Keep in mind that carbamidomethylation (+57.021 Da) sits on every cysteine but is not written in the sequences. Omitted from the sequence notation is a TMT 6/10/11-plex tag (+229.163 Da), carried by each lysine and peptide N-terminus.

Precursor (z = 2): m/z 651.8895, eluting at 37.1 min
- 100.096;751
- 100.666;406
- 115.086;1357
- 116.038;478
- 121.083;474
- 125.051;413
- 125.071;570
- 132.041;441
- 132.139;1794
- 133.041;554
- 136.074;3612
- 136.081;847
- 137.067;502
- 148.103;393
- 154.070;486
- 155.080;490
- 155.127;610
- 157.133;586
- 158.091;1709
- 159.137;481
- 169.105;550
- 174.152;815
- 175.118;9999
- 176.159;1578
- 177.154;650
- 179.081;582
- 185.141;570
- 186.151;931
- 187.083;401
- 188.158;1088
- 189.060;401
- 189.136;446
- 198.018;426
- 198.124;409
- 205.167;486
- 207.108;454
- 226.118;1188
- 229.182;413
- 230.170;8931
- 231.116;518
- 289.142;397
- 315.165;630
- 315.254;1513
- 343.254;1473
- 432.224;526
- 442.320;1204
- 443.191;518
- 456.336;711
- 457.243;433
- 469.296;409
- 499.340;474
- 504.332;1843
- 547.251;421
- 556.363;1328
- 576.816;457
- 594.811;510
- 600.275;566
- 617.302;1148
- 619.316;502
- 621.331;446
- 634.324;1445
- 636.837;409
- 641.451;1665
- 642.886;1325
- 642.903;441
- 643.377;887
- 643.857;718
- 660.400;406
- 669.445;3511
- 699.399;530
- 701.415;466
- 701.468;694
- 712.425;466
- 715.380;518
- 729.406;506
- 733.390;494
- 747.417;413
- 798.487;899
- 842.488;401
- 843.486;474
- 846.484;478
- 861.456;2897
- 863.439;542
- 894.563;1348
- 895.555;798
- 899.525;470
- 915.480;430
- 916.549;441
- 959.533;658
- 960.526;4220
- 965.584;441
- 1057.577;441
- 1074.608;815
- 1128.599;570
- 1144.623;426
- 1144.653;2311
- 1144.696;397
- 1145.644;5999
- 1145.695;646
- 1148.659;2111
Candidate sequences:
#1 LVGGLPQAYR (99%)
PTMs: only the fixed ones; Precursor error: -1.1 ppm; Intensity explained: 47%; Bonds covered: 8 of 9; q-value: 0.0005; From protein: Glycosyltransferase (HaLaN_17143, A0A699ZKF4); Location: 347-356; Residues the ladder does not order: P6-Q7
Peak identities: 136.074 is Imm-Y, 158.091 is y1-NH3+, 175.118 is y1+, 230.170 is whole tag, 315.254 is a1+, 343.254 is b1+, 442.320 is b2+, 499.340 is b3+, 556.363 is b4+, 617.302 is y5-NH3+, 634.324 is y5+, 641.451 is a5+, 642.886 is precursor-H2O++, 643.377 is precursor-NH3++, 669.445 is b5+, 747.417 is y6+, 861.456 is y8+, 894.563 is b7+, 960.526 is y9+, 965.584 is b8+

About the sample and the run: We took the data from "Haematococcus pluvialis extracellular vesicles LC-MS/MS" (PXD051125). The proteins were cleaved with trypsin.